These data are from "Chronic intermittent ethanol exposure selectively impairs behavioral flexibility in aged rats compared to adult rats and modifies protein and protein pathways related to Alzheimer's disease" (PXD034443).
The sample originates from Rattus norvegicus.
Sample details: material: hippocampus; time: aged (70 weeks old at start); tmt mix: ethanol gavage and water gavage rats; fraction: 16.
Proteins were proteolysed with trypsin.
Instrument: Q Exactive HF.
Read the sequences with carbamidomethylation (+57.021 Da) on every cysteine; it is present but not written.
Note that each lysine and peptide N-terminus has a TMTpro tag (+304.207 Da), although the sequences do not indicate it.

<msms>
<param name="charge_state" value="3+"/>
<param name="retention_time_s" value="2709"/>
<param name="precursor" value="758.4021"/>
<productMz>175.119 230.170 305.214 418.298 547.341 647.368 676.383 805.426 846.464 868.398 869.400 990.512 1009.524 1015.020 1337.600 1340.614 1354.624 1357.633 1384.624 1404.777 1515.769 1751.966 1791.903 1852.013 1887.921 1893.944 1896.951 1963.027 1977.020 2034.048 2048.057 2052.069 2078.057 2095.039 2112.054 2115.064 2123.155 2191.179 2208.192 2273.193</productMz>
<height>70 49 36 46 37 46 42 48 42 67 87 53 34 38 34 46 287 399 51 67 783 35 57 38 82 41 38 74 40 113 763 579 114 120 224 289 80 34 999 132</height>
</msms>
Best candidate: LEEEGQSLKEEM[Oxidation]AR
Estimated confidence: 0.90
Elemental formula: C83[13C]14H163N21[15N]4O34S | Intensity explained: 10% | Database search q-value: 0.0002 | Species: Rattus norvegicus | Neutral mass: 2272.184 Da | Order not shown by the fragments: G5-Q6, S7-E10, E11-A13
Ion assignments:
2273.193: prec
175.119: y1
1404.777: y10-CH4SO
1791.903: y13-CH4SO
990.512: b6
805.426: b4
418.298: b1
676.383: b3
547.341: b2
305.214: tag ion
1751.966: b10